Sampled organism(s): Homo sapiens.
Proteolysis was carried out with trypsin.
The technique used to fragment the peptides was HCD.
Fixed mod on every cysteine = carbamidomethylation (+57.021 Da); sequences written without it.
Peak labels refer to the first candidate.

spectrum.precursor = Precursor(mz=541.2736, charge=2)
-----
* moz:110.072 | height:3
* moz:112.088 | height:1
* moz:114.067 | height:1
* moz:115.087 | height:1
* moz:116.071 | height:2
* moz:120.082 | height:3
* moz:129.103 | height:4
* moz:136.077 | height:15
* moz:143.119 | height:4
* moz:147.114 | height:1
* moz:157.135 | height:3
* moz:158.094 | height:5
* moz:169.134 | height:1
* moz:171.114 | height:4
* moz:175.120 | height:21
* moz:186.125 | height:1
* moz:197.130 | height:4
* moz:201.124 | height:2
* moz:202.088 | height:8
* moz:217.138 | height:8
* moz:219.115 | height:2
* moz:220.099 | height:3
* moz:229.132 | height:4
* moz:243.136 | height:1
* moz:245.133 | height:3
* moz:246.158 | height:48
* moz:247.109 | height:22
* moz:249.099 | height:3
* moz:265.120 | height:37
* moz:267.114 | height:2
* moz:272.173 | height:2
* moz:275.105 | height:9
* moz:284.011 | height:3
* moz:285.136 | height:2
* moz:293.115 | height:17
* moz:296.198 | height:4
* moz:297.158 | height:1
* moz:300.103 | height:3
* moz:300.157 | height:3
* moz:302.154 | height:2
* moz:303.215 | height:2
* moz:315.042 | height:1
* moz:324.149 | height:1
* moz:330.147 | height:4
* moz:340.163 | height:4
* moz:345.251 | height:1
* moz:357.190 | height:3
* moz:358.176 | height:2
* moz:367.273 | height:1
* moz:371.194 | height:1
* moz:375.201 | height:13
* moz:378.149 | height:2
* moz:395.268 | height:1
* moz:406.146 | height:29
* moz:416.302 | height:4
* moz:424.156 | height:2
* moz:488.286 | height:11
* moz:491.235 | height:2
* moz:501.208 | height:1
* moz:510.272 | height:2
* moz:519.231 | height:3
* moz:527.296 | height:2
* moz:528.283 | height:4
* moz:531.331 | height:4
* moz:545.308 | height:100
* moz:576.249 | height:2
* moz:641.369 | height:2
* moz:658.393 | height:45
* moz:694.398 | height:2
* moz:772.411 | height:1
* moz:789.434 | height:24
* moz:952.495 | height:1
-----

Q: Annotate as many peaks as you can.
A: 112.088 = imm. R-NH3, 136.077 = imm. Y, 143.119 = internal LG-CO, 158.094 = y1-NH3, 171.114 = internal LG, 175.120 = y1, 217.138 = internal ML-CO, 229.132 = y2-NH3, 243.136 = internal LE, 245.133 = internal ML, 246.158 = y2, 265.120 = a2, 275.105 = b2-H2O, 293.115 = b2, 300.157 = internal GLE, 302.154 = internal MLG, 357.190 = y3-H2O, 358.176 = y3-NH3, 371.194 = internal GLEA, 375.201 = y3, 406.146 = b3-H2O, 424.156 = b3, 488.286 = y4, 519.231 = b4-H2O, 527.296 = y5-H2O, 528.283 = y5-NH3, 545.308 = y5, 576.249 = b5-H2O, 641.369 = y6-NH3, 658.393 = y6, 772.411 = y7-NH3, 789.434 = y7, 952.495 = y8

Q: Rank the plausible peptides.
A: EYMLGLEAR
Confidence: 99%
Other contenders: none